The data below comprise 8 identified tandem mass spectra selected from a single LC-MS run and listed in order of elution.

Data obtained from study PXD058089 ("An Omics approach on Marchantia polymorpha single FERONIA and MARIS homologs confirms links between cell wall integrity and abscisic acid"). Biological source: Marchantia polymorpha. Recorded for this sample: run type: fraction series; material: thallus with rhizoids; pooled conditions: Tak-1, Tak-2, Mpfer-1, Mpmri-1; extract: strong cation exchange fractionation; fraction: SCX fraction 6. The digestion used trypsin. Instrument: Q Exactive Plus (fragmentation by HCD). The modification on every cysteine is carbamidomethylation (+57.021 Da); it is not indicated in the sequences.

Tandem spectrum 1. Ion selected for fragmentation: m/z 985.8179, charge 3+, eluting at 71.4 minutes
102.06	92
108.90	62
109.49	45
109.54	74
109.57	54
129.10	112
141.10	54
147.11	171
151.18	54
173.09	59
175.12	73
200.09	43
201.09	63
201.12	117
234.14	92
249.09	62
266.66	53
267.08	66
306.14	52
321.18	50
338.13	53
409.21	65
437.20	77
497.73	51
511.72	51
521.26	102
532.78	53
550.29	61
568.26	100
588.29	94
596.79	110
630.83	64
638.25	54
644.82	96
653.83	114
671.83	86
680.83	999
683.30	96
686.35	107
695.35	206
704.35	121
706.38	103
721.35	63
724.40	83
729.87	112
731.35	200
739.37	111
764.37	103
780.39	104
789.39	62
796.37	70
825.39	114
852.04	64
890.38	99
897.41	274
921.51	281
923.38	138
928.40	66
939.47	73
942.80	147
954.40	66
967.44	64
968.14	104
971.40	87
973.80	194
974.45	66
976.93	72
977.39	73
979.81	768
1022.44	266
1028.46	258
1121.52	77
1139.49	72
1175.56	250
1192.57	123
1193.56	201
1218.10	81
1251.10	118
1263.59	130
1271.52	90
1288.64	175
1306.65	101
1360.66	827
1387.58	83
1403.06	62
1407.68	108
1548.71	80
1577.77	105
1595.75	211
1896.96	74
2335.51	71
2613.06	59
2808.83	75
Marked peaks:
680.83: y13 2+
1360.66: y13
979.81: p-H2O 3+
1175.56: b10-H2O
1595.75: b14
695.35: b12-H2O 2+
1193.56: b10
731.35: y14 2+
1288.64: b11-H2O
147.11: y1
942.80: y26 3+
1263.59: y12
1192.57: y11
704.35: b12 2+
1251.10: y23 2+
825.39: y16 2+
653.83: b11 2+
129.10: y1-H2O
739.37: b13-NH3 2+
596.79: y11 2+
1407.68: b12
1577.77: b14-H2O
706.38: b6-H2O
764.37: y7
521.26: y5
1306.65: b11
644.82: b11-H2O 2+
588.29: b10-H2O 2+
234.14: y2
102.06: a1
671.83: y13-H2O 2+
724.40: b6
1218.10: b22 2+
1548.71: y15
437.20: b4-H2O
201.09: int EA
789.39: b14-H2O 2+
550.29: b5-H2O
173.09: int EA-CO
338.13: b3-H2O
321.18: y3
Peptide matches:
  EPEVIRPQEDITSTPAGEEIKDEASSK | almost certain, 99%
Formula: C124H203N33O50; Monoisotopic mass: 2954.4357 Da; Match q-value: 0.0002; Source protein: Uncharacterized protein (AXG93_2381s1380, A0A176VQ56); Position in protein: 3163-3189; Measured neutral mass: 2954.432 Da; Order taken from the database: P2-V4, I5-R6, P7-D10, G17-I20, K21-D22, E23-A24

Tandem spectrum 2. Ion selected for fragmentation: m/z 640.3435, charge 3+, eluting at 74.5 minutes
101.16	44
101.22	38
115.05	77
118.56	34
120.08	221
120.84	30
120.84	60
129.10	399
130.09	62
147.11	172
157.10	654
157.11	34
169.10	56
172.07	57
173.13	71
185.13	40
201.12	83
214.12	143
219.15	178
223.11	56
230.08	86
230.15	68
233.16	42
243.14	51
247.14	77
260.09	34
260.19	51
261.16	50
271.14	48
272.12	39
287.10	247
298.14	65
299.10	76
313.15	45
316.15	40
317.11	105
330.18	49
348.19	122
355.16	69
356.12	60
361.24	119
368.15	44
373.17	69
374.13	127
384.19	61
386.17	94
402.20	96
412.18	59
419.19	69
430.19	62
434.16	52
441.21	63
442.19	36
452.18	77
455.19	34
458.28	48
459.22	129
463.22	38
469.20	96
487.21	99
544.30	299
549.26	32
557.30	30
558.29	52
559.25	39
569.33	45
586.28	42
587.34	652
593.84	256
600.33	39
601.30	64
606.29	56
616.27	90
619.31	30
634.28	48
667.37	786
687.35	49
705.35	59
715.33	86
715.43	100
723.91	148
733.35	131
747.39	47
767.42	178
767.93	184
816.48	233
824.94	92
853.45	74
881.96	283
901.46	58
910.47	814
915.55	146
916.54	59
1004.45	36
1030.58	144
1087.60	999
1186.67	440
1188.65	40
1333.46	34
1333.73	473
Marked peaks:
1087.60: y10
910.47: y18 2+
667.37: y12 2+
157.10: b2
587.34: y5
1333.73: y12
1186.67: y11
129.10: a2
544.30: y10 2+
881.96: y17 2+
593.84: y11 2+
287.10: int GGGD
816.48: y7
120.08: immonium F
767.93: y14 2+ 13C
219.15: int FV-CO
767.42: y14 2+
147.11: y1
723.91: y13 2+
915.55: y8
1030.58: y9
214.12: b3
733.35: b8
348.19: int SIF
361.24: y3
317.11: int GGDS
715.43: y6
386.17: b5
824.94: y15 2+
230.08: int GGD
715.33: b8-H2O
201.12: int SI
247.14: int FV
115.05: int GG
853.45: y16 2+
173.13: int SI-CO
419.19: int FVGD
373.17: int GDSI
230.15: int TK
298.14: int DSI-H2O
130.09: y1-NH3
705.35: a8
901.46: y18-H2O 2+
172.07: int GGG
558.29: a7
260.19: y2
243.14: a4
261.16: int IF
330.18: int SIF-H2O
271.14: b4
458.28: y8 2+
569.33: y5-H2O
368.15: b5-H2O
586.28: b7
233.16: int IF-CO
316.15: int DSI
272.12: int VGD
463.22: int DSIF
260.09: int GDS
455.19: b6-H2O
Peptide matches:
  VGGGDSIFVGDVTKPETLK | almost certain, 99%
Formula: C85H139N21O29; Monoisotopic mass: 1918.0048 Da; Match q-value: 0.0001; Source protein: NAD(P)-binding domain-containing protein (AXG93_3437s1150, A0A176W1I1); Position in protein: 143-161; Measured neutral mass: 1918.009 Da; Order taken from the database: P15-E16

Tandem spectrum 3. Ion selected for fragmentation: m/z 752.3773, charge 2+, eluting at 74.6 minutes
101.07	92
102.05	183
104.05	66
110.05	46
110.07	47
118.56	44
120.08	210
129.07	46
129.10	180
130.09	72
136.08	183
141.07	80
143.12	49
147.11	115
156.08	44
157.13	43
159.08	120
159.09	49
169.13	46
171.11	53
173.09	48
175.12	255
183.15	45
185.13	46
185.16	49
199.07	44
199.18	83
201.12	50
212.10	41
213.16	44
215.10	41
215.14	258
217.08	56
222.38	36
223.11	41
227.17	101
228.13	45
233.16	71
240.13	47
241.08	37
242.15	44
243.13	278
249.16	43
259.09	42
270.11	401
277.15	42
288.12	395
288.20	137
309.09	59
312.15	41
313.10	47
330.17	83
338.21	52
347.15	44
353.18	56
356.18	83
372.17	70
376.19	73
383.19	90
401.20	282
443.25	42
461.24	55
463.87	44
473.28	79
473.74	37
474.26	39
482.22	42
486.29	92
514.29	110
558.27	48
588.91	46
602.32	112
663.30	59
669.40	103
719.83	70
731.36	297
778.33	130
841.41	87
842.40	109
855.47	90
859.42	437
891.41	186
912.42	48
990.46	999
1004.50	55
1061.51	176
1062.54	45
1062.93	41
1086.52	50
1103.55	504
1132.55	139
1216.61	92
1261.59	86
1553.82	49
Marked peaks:
990.46: y8
1103.55: y9
859.42: y7
270.11: b3-H2O
288.12: b3
731.36: y6
401.20: b4
243.13: int EL
215.14: int EL-CO
175.12: y1
102.05: immonium E
288.20: y2
159.08: b2
602.32: y5
514.29: b5
842.40: y7-NH3
227.17: int LL
101.07: immonium Q
486.29: a5
1216.61: y10
383.19: b4-H2O
841.41: y7-H2O
330.17: int SEL
199.18: int LL-CO
141.07: b2-H2O
473.28: y4
104.05: immonium M
217.08: int SE
1086.52: y9-NH3
185.13: int AL
199.07: int SE-H2O
157.13: int AL-CO
259.09: int EE
312.15: int SEL-H2O
241.08: int EE-H2O
Peptide matches:
  ASELLMQEENALR | almost certain, 99%
Formula: C62H106N18O23S; Monoisotopic mass: 1502.7399 Da; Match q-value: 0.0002; Measured neutral mass: 1502.740 Da; Order taken from the database: A1-S2, N10-A11

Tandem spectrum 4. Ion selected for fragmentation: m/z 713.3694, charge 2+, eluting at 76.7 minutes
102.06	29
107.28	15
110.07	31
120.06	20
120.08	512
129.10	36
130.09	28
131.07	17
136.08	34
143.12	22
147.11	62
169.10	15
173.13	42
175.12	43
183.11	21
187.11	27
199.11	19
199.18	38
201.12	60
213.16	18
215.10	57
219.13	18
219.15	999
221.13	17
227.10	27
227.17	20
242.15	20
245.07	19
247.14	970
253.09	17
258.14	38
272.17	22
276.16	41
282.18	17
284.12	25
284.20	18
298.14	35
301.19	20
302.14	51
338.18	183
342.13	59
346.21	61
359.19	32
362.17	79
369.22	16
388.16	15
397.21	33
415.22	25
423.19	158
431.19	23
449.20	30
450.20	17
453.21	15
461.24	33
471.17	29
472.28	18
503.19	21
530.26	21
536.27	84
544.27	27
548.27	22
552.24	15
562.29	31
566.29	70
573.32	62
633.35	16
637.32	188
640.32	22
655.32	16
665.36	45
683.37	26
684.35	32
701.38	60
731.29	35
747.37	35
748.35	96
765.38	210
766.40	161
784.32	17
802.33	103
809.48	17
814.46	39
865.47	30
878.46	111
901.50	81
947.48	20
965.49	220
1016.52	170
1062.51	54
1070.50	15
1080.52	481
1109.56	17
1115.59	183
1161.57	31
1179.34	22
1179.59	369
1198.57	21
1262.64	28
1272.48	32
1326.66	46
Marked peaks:
219.15: a2
247.14: b2
120.08: immonium F
1080.52: y9
1179.59: y10
965.49: y8
765.38: y6
637.32: y5
1115.59: y10-CH4SO
1016.52: y9-CH4SO
423.19: y3
878.46: y7
748.35: y6-NH3
536.27: y4
901.50: y8-CH4SO
362.17: int FVD
573.32: y5-CH4SO
147.11: y1
346.21: b3
201.12: int SL
701.38: y6-CH4SO
215.10: int VD
1062.51: y9-H2O
302.14: int VDS
1326.66: y11
173.13: int SL-CO
276.16: y2
814.46: y7-CH4SO
258.14: y2-H2O
129.10: y1-H2O
747.37: y6-H2O
461.24: b4
359.19: y3-CH4SO
449.20: int FVDS
102.06: immonium E
130.09: y1-NH3
187.11: int VD-CO
284.12: int VDS-H2O
415.22: int VDSL
548.27: b5
530.26: b5-H2O
183.11: int SL-H2O
947.48: y8-H2O
242.15: int LQ
472.28: y4-CH4SO
655.32: y11-NH3 2+
Peptide matches:
  VFVDSLQTLM[+15.9949]EK | almost certain, 99%
Formula: C63H104N14O21S; Monoisotopic mass: 1424.7221 Da; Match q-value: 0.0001; Source protein: Sec16 Sec23-binding domain-containing protein (Mp_7g09730, A0AAF6BXV6); Position in protein: 725-736; Measured neutral mass: 1424.724 Da; Order taken from the database: none

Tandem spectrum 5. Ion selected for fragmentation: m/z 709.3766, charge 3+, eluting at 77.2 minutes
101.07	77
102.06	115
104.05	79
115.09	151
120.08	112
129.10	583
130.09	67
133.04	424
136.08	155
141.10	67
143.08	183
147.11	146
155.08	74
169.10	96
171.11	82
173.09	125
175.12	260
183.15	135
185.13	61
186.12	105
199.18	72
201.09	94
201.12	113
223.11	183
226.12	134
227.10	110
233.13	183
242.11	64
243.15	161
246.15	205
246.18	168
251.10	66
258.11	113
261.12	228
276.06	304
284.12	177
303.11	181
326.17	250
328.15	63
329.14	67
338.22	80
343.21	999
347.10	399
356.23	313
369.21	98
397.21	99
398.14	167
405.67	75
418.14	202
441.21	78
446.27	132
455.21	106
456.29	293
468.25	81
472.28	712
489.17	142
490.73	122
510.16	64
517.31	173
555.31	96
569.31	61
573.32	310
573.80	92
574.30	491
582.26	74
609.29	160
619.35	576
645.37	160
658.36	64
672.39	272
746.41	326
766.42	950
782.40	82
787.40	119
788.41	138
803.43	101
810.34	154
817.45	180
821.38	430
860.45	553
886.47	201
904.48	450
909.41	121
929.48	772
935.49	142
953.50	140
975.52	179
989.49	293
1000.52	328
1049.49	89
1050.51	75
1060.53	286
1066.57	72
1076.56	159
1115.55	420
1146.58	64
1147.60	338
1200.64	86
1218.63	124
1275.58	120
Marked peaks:
472.28: y4
129.10: y1-H2O
860.45: y8
356.23: b4
573.32: y5
989.49: y9
1060.53: y10
672.39: y6
246.18: y2
243.15: b3
147.11: y1
935.49: b10-H2O
953.50: b10
226.12: b3-NH3
102.06: immonium E
258.11: int AEG
803.43: y7
555.31: y5-H2O
468.25: b10-H2O 2+
338.22: b4-H2O
104.05: immonium M
101.07: immonium Q
130.09: y1-NH3
569.31: b12 2+
Peptide matches:
  GGKIPLDQGSLAEGMVTPEVK | almost certain, 99%
Formula: C92H156N24O31S; Monoisotopic mass: 2125.1089 Da; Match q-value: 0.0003; Source protein: DJ-1/PfpI domain-containing protein (AXG93_2841s1030, A0A176WR29); Position in protein: 50-70; Measured neutral mass: 2125.108 Da; Order taken from the database: G1-K3, P5-S10, P18-E19

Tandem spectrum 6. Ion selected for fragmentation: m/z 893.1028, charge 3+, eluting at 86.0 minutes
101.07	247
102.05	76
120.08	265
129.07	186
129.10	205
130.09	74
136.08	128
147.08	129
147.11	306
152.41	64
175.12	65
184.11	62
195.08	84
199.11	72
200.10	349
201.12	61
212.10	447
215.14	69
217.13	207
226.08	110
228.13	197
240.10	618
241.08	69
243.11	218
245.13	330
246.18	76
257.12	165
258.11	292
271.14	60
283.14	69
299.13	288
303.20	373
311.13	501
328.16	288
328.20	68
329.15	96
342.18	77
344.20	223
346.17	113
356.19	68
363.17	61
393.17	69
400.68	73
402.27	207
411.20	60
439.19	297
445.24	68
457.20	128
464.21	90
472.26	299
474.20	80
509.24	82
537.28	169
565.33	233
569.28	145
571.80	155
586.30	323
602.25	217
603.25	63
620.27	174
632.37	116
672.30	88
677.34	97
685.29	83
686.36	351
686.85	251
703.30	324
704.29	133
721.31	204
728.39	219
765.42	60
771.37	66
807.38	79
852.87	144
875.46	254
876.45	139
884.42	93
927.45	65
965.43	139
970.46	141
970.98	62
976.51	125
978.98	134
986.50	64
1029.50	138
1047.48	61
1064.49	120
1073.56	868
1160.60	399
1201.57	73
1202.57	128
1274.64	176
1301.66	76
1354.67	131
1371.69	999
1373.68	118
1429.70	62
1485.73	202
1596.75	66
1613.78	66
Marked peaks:
1371.69: y12
1073.56: y9
240.10: b2-H2O
311.13: b3-H2O
212.10: int NP
1160.60: y10
303.20: y3
200.10: int QA
245.13: int PF
703.30: b6-H2O
586.30: int PFVQN
147.11: y1
472.26: int PFVQ
439.19: b4-H2O
258.11: b2
328.16: int QAQ
299.13: int PNS
120.08: immonium F
875.46: y7
101.07: immonium Q
565.33: y5
344.20: int PFV
728.39: y6
243.11: int QN
602.25: b5-H2O
402.27: y4
217.13: int PF-CO
129.10: y1-H2O
721.31: b6
1485.73: y13
228.13: int VQ
1274.64: y11
620.27: b5
537.28: y9 2+
571.80: y10-H2O 2+
965.43: b8
1029.50: y18 2+
978.98: y17 2+
704.29: b6-NH3
1354.67: y12-NH3
136.08: immonium Y
457.20: b4
976.51: y8
1064.49: b9
346.17: int TPF
677.34: y12-H2O 2+
329.15: b3
464.21: int AQYT
672.30: int PTFYY
509.24: int YTPF
474.20: int FYY
342.18: int VQN
102.05: a1
246.18: y2
130.09: y1-NH3
199.11: int TP
241.08: b2-NH3
393.17: int QYT
356.19: y6-NH3 2+
445.24: int TPFV
1613.78: y14
771.37: int PTFYYV
1596.75: y14-NH3
603.25: b5-NH3
184.11: int NP-CO
1047.48: b9-NH3
363.17: int AQY
Peptide matches:
  EQAQYTPFVQNPNSPTFYYVGVK | almost certain, 99%
Formula: C125H177N29O37; Monoisotopic mass: 2676.2860 Da; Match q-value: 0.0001; Measured neutral mass: 2676.287 Da; Order taken from the database: E1-Q2, P7-F8

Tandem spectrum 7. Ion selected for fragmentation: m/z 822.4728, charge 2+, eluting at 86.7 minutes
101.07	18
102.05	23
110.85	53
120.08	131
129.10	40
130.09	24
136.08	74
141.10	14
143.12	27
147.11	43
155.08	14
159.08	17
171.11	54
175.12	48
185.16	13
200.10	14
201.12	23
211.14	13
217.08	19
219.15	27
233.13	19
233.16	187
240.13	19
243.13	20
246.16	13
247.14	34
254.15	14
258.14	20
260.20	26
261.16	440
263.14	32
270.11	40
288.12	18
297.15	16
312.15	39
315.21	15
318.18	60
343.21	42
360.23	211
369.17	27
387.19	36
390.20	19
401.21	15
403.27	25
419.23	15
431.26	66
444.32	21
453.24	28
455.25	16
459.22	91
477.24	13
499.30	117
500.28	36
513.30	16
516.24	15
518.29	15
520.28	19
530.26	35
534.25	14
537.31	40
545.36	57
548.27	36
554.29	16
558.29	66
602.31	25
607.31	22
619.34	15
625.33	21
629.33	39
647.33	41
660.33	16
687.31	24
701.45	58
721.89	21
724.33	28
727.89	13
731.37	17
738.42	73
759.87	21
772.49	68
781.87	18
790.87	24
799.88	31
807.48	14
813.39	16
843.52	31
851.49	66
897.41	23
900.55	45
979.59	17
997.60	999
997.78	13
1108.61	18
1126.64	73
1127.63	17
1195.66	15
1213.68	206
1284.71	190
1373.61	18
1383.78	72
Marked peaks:
997.60: y11
261.16: b2
360.23: b3
1213.68: y13
1284.71: y14
233.16: a2
120.08: immonium F
499.30: y11 2+
1126.64: y12
1383.78: y15
772.49: y8
431.26: b4
318.18: int FVA
701.45: y7
545.36: y5
171.11: int VA
900.55: y10
147.11: y1
647.33: b6
129.10: y1-H2O
270.11: int ASE-H2O
629.33: b6-H2O
500.28: b5-H2O
387.19: int VASE
247.14: int FV
843.52: y9
453.24: int PGAAGV
143.12: int VA-CO
219.15: int FV-CO
260.20: y2
403.27: a4
130.09: y1-NH3
201.12: int VT
102.05: immonium E
444.32: y4
258.14: int VAS
240.13: int VAS-H2O
217.08: int SE
288.12: int ASE
979.59: y11-H2O
159.08: int AS
297.15: int PGAA
619.34: a6
1195.66: y13-H2O
518.29: b5
155.08: int PG
200.10: int GAA
Peptide matches:
  LFVASEPGAAGVTALLK | almost certain, 99%
Formula: C76H126N18O22; Monoisotopic mass: 1642.9294 Da; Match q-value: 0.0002; Source protein: Trafficking protein particle complex subunit (AXG93_684s1210, A0A176W8W5); Position in protein: 153-169; Measured neutral mass: 1642.931 Da; Order taken from the database: L1-F2, G11-V12, A14-L15

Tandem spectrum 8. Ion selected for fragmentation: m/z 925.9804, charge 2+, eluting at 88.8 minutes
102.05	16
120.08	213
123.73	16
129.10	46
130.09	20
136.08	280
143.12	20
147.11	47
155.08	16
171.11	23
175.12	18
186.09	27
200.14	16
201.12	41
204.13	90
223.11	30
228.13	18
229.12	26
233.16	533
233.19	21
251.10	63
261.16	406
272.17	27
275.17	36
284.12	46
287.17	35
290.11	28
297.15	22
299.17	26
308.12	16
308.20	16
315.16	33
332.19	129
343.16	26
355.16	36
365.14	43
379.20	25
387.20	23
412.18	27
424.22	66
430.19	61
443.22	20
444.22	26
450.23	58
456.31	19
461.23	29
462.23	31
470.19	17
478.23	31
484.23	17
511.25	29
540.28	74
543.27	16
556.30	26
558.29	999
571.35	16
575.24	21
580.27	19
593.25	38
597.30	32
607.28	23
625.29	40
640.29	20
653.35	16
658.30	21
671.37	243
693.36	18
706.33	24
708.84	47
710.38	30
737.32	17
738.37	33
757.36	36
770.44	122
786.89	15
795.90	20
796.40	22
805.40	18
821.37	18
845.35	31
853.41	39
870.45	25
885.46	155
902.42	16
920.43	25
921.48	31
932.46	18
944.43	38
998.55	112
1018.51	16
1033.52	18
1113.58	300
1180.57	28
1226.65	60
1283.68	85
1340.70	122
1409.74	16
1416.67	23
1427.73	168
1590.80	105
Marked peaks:
558.29: y6
233.16: a2
261.16: b2
1113.58: y11
136.08: immonium Y
671.37: y7
120.08: immonium F
1427.73: y15
885.46: y9
332.19: y4
1340.70: y14
770.44: y8
998.55: y10
1590.80: y16
204.13: y2
1283.68: y13
540.28: y6-H2O
424.22: b3
251.10: int YS
1226.65: y12
147.11: y1
284.12: int PEG
129.10: y1-H2O
365.14: int YSGG
201.12: int ID-CO
625.29: b6
853.41: b8
275.17: y3
355.16: int PEGA
738.37: b7
315.16: y4-NH3
597.30: a6
710.38: a7
223.11: int YS-CO
511.25: b4
461.23: y5
290.11: int YSG-H2O
186.09: int GAG
412.18: int PEGAG
343.16: int GGID
229.12: int ID
607.28: b6-H2O
171.11: int GI
796.40: y16 2+ 13C
130.09: y1-NH3
795.90: y16 2+
143.12: int GI-CO
228.13: int GGI
308.12: int YSG
102.05: immonium E
786.89: y16-H2O 2+
Peptide matches:
  FIYSGGIDLDVLPEGAGK | almost certain, 99%
Formula: C85H131N19O27; Monoisotopic mass: 1849.9462 Da; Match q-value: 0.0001; Measured neutral mass: 1849.946 Da; Order taken from the database: F1-I2